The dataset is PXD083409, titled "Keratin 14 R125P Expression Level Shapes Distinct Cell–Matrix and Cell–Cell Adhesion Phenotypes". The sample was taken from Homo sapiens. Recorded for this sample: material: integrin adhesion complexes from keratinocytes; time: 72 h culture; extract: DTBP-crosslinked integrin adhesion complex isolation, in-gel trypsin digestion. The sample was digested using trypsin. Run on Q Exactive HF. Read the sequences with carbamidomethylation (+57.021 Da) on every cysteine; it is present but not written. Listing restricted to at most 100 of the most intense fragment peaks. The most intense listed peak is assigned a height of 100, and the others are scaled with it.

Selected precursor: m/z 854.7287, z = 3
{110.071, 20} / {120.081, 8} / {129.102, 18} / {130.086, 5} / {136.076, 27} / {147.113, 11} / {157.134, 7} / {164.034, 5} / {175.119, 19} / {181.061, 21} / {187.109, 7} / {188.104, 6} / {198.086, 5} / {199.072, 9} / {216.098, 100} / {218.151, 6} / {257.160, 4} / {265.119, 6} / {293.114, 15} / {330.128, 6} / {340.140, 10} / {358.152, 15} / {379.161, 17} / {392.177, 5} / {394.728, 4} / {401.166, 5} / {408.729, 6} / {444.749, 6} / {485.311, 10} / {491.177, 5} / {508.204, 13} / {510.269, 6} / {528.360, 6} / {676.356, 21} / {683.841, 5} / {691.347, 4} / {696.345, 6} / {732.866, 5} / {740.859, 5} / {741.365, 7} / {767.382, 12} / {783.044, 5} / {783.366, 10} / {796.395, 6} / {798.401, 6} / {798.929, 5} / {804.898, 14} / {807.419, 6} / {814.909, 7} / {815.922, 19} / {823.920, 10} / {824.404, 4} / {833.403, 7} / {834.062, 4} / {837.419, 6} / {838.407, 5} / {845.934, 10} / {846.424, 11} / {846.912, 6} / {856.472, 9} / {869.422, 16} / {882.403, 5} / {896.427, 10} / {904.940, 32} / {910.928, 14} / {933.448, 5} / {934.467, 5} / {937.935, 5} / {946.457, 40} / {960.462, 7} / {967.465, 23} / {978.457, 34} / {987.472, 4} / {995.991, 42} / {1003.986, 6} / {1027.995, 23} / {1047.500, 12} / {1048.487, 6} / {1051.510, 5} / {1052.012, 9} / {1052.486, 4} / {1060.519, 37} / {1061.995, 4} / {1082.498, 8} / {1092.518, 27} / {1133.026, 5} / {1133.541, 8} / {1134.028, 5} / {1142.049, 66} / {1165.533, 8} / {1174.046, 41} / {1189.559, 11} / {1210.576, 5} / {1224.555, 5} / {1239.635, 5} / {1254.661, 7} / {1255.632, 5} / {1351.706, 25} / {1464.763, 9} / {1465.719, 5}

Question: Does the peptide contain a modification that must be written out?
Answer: Yes. Modification entry: oxidation on M6.

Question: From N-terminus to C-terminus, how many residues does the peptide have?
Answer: 21 residues in total.

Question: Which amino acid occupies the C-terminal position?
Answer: Arginine, written R.

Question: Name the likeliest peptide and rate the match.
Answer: SQYEVM[+15.9949]AEQNRKDAEAWFTSR, probability 0.99

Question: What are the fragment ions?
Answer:
216.098	b2
1142.049	y19-CH4SO²⁺
995.991	y17-CH4SO²⁺
1174.046	y19²⁺
946.457	y16-CH4SO²⁺
1060.519	y18-CH4SO²⁺
978.457	y16²⁺
904.940	y15²⁺
136.076	imm(Y)
1092.518	y18²⁺
967.465	y8
1027.995	y17²⁺
175.119	y1
379.161	b3
869.422	y14²⁺
804.898	y13²⁺
508.204	b4
767.382	y6
896.427	y7
199.072	b2-NH3
1082.498	y9
1165.533	y19-NH3²⁺
120.081	imm(F)
510.269	y4
796.395	y13-NH3²⁺
188.104	a2
696.345	y5
491.177	b4-NH3
1210.576	y10
198.086	b2-H2O
683.841	y11²⁺

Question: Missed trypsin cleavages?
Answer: Yes, 2; the enzyme did not cut after R11 and K12.

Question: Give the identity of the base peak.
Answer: The ion at m/z 216.098 is b2, corresponding to the first 2 residues (SQ), charge 1+.

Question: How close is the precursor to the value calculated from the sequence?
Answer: m/z (calc) = 854.7274; error = +1.5 ppm.

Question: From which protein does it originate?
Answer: Keratin, type I cytoskeletal 19 (KRT19, P08727), residues 254 to 274.